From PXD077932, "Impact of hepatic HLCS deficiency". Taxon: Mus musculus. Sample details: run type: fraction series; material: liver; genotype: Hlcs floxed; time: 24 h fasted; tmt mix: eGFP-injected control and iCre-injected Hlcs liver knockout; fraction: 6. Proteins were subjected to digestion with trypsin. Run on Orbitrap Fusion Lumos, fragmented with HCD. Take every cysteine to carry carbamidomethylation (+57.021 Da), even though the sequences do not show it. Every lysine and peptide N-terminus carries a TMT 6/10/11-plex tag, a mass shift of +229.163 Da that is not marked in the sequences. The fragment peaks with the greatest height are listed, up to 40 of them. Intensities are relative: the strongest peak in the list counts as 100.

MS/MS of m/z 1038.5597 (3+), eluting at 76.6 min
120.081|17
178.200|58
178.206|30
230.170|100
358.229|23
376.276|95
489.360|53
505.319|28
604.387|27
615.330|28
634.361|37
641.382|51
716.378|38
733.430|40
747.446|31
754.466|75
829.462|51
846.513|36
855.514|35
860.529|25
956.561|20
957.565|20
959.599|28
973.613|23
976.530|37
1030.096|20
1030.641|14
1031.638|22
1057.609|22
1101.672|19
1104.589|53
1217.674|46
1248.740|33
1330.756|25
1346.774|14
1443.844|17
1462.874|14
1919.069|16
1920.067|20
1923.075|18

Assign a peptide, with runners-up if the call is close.
GPTGVITTTM(ox)TDSFLTSQALLEDLK 99%

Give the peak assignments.
ion	m/z
immonium F	120.081
cleaved tag	230.170
y1	376.276
y2	489.360
y3	604.387
b5	641.382
y4	733.430
b6	754.466
y5	846.513
b7	855.514
b8	956.561
b8 isotope	957.565
y6	959.599
y7	1030.641
b9	1057.609
y10	1346.774

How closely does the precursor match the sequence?
The mass error is -1.5 ppm, as the calculated m/z is 1038.5613.

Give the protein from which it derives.
NADPH:adrenodoxin oxidoreductase, mitochondrial (Fdxr, Q61578), residues 405 to 429.